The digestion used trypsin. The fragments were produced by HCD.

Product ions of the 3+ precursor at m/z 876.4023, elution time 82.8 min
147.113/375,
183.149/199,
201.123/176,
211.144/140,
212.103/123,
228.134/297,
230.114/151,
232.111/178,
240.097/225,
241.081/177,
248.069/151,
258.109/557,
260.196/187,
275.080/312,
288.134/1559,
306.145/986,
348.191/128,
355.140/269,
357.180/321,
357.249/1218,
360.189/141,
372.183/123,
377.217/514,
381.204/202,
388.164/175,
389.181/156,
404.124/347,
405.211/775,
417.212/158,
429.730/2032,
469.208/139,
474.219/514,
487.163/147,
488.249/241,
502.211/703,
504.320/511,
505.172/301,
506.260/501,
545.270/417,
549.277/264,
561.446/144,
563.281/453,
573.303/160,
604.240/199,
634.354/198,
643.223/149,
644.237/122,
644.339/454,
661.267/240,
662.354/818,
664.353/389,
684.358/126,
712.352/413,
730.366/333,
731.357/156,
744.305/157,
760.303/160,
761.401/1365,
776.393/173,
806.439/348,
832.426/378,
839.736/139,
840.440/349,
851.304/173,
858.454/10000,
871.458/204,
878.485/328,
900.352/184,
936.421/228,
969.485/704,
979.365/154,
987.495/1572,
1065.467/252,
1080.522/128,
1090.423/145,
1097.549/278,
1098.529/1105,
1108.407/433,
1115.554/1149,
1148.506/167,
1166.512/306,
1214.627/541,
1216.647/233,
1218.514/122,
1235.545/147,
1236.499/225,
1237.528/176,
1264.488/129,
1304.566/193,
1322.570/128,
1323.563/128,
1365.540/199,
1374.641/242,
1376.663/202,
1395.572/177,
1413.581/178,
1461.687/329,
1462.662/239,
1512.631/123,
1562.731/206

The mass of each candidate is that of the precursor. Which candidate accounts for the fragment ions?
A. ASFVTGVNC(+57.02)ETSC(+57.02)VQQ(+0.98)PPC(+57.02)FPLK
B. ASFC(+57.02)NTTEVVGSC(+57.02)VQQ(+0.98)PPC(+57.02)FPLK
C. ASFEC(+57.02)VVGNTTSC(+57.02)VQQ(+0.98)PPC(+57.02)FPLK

A, i.e. ASFVTGVNC(+57.02)ETSC(+57.02)VQQ(+0.98)PPC(+57.02)FPLK. Match counts for b and y ions: 26 for A, 19 for B and 21 for C.

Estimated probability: 99%
Fragment annotation: y1 (147.113), internal PL-CO (183.149), internal VT (201.123), internal PL (211.144), internal VQ (228.134), internal QQ(+0.98)-CO (230.114), internal SC(+57.02) (248.069), internal QQ(+0.98) (258.109), y2 (260.196), internal NC(+57.02) (275.080), b3-H2O (288.134), b3 (306.145), internal FVT (348.191), internal PPC(+57.02) (355.140), y3 (357.249), a4 (377.217), y6++ (381.204), internal C(+57.02)VQ (388.164), internal NC(+57.02)E (404.124), b4 (405.211), y7++ (429.730), b5-H2O (488.249), internal PPC(+57.02)F (502.211), y4 (504.320), internal NC(+57.02)ET (505.172), b5 (506.260), b6-H2O (545.270), b6 (563.281), a7 (634.354), b7-H2O (644.339), b7 (662.354), y5 (664.353), internal PPC(+57.02)FPL (712.352), y6 (761.401), b8 (776.393), y7 (858.454), b9 (936.421), y8 (987.495), b10 (1065.467), y9-NH3 (1098.529), y9 (1115.554), b11-H2O (1148.506), b11 (1166.512), y10 (1214.627), b12-H2O (1235.545), y11 (1374.641), b13-H2O (1395.572), b13 (1413.581), y12 (1461.687), b14 (1512.631), y13 (1562.731)